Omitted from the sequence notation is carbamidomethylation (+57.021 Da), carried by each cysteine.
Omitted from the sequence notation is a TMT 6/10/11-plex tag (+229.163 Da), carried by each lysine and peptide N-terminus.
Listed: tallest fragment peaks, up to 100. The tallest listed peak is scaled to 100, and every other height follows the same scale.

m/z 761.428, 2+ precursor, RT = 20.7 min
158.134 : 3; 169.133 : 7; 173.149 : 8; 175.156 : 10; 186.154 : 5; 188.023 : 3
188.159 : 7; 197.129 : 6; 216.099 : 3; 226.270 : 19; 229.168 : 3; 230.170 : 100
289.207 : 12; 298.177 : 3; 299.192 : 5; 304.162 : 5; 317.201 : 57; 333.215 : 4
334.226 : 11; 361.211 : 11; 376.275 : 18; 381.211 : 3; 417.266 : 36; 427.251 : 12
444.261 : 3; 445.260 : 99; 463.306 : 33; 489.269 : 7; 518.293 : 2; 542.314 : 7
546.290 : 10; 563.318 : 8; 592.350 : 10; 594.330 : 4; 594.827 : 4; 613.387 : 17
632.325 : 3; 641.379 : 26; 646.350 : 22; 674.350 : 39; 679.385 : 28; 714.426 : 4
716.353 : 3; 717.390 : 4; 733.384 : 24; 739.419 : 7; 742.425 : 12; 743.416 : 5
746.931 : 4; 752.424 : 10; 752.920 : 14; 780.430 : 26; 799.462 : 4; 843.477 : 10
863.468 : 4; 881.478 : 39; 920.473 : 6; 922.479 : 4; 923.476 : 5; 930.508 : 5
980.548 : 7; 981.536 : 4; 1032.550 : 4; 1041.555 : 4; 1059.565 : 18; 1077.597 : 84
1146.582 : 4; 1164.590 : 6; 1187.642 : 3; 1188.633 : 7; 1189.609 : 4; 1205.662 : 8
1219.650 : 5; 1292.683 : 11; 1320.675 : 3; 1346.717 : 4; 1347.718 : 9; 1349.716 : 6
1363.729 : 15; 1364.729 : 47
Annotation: y1 at 376.275, y2 at 463.306, y3 at 592.350, y4 at 679.385, y5 at 780.430, y6 at 881.478, y7 at 980.548, y8 at 1077.597, y9 at 1205.662, b1 at 317.201, b2 at 445.260, b3 at 542.314, b4 at 641.379, b5 at 742.425, b6 at 843.477, b7 at 930.508, b9 at 1146.582, y6-H2O at 863.468, y9-H2O at 1187.642, y9-NH3 at 1188.633, y9-H2O++ at 594.330, b2-H2O at 427.251, a1 at 289.207, a2 at 417.266, a4 at 613.387, p-H2O++ at 752.424, p-NH3++ at 752.920, PV-CO internal at 169.133, PV internal at 197.129, PVT internal at 298.177, tag ion at 230.170, y9-H2O++ M+1 at 594.827
Interpretation: SQPVTTSESK
Conf.: 0.99
Calculated monoisotopic mass: 1520.8452 Da
Cleavages seen: 9 of 9
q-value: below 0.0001
Protein: PHD finger protein 3 (PHF3, Q92576)
Residues: 1659-1668
Precursor neutral mass: 1520.841 Da

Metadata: The sample was sourced from Homo sapiens. The sample: strain: SaOS-2; material: osteosarcoma cells; tmt mix: MST4 overexpression and empty vector control, three replicates each. Proteins were subjected to digestion with trypsin. Instrument and fragmentation method: Orbitrap Fusion, HCD.